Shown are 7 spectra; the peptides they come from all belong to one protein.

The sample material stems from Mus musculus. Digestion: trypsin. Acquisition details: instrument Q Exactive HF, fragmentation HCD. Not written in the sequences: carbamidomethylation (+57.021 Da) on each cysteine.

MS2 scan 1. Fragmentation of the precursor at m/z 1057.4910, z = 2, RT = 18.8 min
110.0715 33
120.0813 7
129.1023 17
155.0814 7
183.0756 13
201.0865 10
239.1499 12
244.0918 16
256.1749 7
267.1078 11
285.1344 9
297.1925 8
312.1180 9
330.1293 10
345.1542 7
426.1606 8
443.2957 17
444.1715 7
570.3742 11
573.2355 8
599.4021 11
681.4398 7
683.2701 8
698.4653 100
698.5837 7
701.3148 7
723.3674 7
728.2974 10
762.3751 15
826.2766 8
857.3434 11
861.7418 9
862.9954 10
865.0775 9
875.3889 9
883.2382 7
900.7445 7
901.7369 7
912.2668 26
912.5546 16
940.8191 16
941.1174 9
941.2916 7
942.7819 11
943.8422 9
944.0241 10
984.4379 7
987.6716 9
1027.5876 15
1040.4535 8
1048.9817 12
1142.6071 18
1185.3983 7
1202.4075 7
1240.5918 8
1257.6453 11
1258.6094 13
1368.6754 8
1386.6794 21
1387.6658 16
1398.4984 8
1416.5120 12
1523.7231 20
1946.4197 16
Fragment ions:
mz,ion
443.2957,y(4)
599.4021,y(5)
698.4653,y(6)
912.5546,y(8)
1027.5876,y(9)
1142.6071,y(10)
1257.6453,y(11)
1386.6794,y(12)
1523.7231,y(13)
762.3751,y(13)++
201.0865,b(2)
330.1293,b(3)
444.1715,b(4)
728.2974,b(6)
857.3434,b(7)
1202.4075,b(10)
1416.5120,b(12)
984.4379,b(17)++
129.1023,y(1)-H2O
681.4398,y(6)-NH3
1368.6754,y(12)-H2O
183.0756,b(2)-H2O
312.1180,b(3)-H2O
426.1606,b(4)-H2O
573.2355,b(5)-H2O
1185.3983,b(10)-NH3
1398.4984,b(12)-H2O
1048.9817,precursor-NH3++
244.0918,int. EN
256.1749,int. VR
267.1078,int. HE
285.1344,int. FH
297.1925,int. PAK
110.0715,imm H
120.0813,imm F
Plausible peptides: {"EAENFHEDDDVDVRPAKK": "99%"}

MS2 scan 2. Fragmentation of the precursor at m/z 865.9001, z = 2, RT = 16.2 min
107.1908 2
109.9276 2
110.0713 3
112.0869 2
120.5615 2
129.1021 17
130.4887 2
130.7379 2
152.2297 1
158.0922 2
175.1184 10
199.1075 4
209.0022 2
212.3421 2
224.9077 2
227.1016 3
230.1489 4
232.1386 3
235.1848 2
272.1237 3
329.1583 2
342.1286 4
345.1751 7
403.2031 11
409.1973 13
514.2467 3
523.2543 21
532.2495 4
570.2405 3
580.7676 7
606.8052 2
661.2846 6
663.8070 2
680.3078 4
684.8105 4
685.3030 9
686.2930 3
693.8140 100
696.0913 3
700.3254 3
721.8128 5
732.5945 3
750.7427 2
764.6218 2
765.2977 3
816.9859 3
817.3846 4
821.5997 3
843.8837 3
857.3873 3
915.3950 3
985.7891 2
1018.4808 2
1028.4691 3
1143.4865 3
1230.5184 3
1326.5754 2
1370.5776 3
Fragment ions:
mz,ion
175.1184,y(1)
232.1386,y(2)
403.2031,y(4)
532.2495,y(5)
661.2846,y(6)
817.3846,y(7)
409.1973,y(7)++
523.2543,y(9)++
580.7676,y(10)++
693.8140,y(12)++
230.1489,b(2)
345.1751,b(3)
686.2930,b(6)
158.0922,y(1)-NH3
329.1583,y(3)-NH3
915.3950,y(8)-NH3
1028.4691,y(9)-NH3
1143.4865,y(10)-NH3
685.3030,y(12)-NH3++
684.8105,b(12)-NH3++
857.3873,precursor-NH3++
199.1075,int. PE-CO
227.1016,int. PE
342.1286,int. DPE
570.2405,int. PEDLD
112.0869,imm R-NH3
Plausible peptides: {"TKDPEDLDREEGNGR": "99%"}

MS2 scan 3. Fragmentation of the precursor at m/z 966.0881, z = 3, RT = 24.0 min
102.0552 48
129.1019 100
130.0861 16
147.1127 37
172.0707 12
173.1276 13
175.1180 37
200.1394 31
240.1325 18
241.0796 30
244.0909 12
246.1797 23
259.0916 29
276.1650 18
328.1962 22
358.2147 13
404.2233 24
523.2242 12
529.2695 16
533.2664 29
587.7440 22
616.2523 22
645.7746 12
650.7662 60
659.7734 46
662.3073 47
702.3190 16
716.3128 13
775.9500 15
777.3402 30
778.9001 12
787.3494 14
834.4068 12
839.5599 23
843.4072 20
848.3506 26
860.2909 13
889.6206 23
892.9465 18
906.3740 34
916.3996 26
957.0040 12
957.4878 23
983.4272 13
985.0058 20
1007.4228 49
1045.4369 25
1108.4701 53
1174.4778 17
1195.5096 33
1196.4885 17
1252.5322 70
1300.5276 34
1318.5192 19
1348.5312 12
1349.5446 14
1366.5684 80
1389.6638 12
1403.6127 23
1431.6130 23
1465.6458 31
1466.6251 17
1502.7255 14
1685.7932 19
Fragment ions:
mz,ion
175.1180,y(1)
276.1650,y(2)
404.2233,y(3)
533.2664,y(4)
662.3073,y(5)
777.3402,y(6)
906.3740,y(7)
1007.4228,y(8)
1108.4701,y(9)
1195.5096,y(10)
1252.5322,y(11)
1366.5684,y(12)
1465.6458,y(13)
529.2695,b(4)
787.3494,b(6)
916.3996,b(7)
1045.4369,b(8)
523.2242,b(8)++
1174.4778,b(9)
587.7440,b(9)++
616.2523,b(10)++
1318.5192,b(11)
659.7734,b(11)++
1431.6130,b(12)
716.3128,b(12)++
1349.5446,y(12)-NH3
1300.5276,b(11)-H2O
650.7662,b(11)-H2O++
1403.6127,a(12)
172.0707,int. NG
241.0796,int. EE-H2O
259.0916,int. EE
102.0552,imm E
Plausible peptides: {"KREDEEEEEGSIVNGSTTEDEEQTR": "99%"}

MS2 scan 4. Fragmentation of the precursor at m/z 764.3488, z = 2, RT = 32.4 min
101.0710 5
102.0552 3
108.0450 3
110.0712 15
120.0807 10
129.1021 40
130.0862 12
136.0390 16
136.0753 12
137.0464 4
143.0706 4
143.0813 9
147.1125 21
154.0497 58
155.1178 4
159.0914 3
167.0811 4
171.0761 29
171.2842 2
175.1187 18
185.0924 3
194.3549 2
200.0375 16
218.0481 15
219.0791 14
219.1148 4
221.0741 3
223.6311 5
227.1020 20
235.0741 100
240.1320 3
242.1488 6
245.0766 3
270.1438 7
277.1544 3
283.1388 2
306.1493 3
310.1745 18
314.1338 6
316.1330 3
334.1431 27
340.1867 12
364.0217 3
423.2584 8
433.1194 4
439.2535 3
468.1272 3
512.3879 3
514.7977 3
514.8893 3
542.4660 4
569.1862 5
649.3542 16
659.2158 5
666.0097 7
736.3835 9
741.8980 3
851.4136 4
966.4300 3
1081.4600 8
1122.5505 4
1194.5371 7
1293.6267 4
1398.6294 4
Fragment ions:
mz,ion
147.1125,y(1)
310.1745,y(2)
423.2584,y(3)
649.3542,y(5)
736.3835,y(6)
851.4136,y(7)
966.4300,y(8)
1081.4600,y(9)
1194.5371,y(10)
1293.6267,y(11)
235.0741,b(2)
334.1431,b(3)
129.1021,y(1)-H2O
130.0862,y(1)-NH3
171.0761,b(2)-CH4SO
270.1438,b(3)-CH4SO
316.1330,b(3)-H2O
306.1493,a(3)
314.1338,int. SPE
340.1867,int. PEI
433.1194,int. DDDS
102.0552,imm E
136.0753,imm Y
Plausible peptides: {"SM[Oxidation]VLDDDSPEIYK": "99%"}

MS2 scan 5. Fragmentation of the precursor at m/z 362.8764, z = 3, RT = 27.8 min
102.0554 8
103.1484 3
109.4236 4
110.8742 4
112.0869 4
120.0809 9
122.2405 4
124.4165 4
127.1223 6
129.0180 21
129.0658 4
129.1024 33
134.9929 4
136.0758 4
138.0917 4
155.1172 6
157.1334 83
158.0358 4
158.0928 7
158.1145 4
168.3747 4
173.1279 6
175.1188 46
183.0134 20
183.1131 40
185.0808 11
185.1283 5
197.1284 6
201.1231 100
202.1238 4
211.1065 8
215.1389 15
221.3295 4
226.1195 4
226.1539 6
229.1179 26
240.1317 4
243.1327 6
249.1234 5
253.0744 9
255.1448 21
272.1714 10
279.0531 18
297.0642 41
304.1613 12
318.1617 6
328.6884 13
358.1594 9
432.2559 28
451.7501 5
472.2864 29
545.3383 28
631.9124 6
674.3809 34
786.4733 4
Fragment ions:
mz,ion
175.1188,y(1)
304.1613,y(2)
432.2559,y(3)
545.3383,y(4)
674.3809,y(5)
451.7501,y(7)++
185.1283,b(2)
158.0928,y(1)-NH3
328.6884,y(5)-H2O++
157.1334,a(2)
358.1594,int. DLE
102.0554,imm E
112.0869,imm R-NH3
Plausible peptides: {"AIDLEIKER": "99%"}

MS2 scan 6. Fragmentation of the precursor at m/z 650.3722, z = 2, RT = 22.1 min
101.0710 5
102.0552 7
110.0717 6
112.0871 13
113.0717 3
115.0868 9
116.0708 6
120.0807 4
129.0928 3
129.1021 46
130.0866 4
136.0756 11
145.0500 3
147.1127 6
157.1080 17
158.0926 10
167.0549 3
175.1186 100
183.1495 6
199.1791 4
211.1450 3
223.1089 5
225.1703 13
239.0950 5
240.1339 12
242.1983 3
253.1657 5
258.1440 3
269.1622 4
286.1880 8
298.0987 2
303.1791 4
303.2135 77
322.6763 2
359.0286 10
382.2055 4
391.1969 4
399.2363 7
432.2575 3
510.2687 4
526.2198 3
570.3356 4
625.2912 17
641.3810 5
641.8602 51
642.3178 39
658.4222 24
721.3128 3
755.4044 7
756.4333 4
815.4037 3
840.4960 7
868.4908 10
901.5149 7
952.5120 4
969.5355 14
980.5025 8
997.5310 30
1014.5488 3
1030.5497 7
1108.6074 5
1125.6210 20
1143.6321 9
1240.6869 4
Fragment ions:
mz,ion
175.1186,y(1)
303.2135,y(2)
432.2575,y(3)
658.4222,y(5)
901.5149,y(7)
1030.5497,y(8)
1143.6321,y(9)
399.2363,b(3)
642.3178,b(5)
755.4044,b(6)
868.4908,b(7)
997.5310,b(8)
1125.6210,b(9)
157.1080,y(1)-H2O
158.0926,y(1)-NH3
286.1880,y(2)-NH3
756.4333,y(6)-NH3
253.1657,b(2)-NH3
382.2055,b(3)-NH3
510.2687,b(4)-NH3
625.2912,b(5)-NH3
980.5025,b(8)-NH3
1108.6074,b(9)-NH3
242.1983,a(2)
840.4960,a(7)
969.5355,a(8)
641.8602,precursor-NH3++
240.1339,int. EK-H2O
258.1440,int. EK
101.0710,imm Q
102.0552,imm E
112.0871,imm R-NH3
Plausible peptides: {"RIEQDLLEKR": "99%"}

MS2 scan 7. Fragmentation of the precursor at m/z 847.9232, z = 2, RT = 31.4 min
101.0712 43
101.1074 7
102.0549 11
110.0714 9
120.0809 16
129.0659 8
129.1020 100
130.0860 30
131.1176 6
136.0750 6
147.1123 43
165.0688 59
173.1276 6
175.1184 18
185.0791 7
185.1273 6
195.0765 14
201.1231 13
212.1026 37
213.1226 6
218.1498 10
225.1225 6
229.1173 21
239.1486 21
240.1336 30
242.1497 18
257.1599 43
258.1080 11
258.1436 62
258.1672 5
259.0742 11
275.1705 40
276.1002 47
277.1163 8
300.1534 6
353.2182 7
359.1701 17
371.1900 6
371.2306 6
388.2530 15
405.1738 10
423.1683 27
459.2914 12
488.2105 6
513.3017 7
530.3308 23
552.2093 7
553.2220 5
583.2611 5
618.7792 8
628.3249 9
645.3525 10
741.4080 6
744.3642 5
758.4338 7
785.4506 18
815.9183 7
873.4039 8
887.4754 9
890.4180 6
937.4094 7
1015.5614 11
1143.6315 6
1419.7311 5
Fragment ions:
mz,ion
147.1123,y(1)
275.1705,y(2)
388.2530,y(3)
459.2914,y(4)
530.3308,y(5)
645.3525,y(6)
758.4338,y(7)
887.4754,y(8)
1015.5614,y(9)
1143.6315,y(10)
1419.7311,y(12)
276.1002,b(2)
423.1683,b(3)
552.2093,b(4)
937.4094,b(7)
583.2611,b(9)++
618.7792,b(10)++
129.1020,y(1)-H2O
130.0860,y(1)-NH3
257.1599,y(2)-H2O
258.1436,y(2)-NH3
371.2306,y(3)-NH3
513.3017,y(5)-NH3
628.3249,y(6)-NH3
741.4080,y(7)-NH3
212.1026,b(2)-CH4SO
259.0742,b(2)-NH3
359.1701,b(3)-CH4SO
488.2105,b(4)-CH4SO
744.3642,b(6)-CH4SO
873.4039,b(7)-CH4SO
815.9183,precursor-CH4SO++
185.1273,int. AL
201.1231,int. ID-CO
229.1173,int. ID
242.1497,int. LQ
258.1080,int. EQ
277.1163,int. FE
300.1534,int. IDA
371.1900,int. IDAA
405.1738,int. QFE
101.0712,imm Q
101.1074,imm K
102.0549,imm E
120.0809,imm F
Plausible peptides: {"M[Oxidation]QFEQKEIDAALQK": "99%"}

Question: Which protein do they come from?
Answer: Nexilin (Nexn, Q7TPW1).

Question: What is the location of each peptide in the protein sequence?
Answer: RIEQDLLEKR (64-73), TKDPEDLDREEGNGR (121-135), SMVLDDDSPEIYK (281-293), AIDLEIKER (407-415), EAENFHEDDDVDVRPAKK (416-433), MQFEQKEIDAALQK (471-484), KREDEEEEEGSIVNGSTTEDEEQTR (485-509).

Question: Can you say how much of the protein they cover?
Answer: 104 of 607 residues, which is 17%.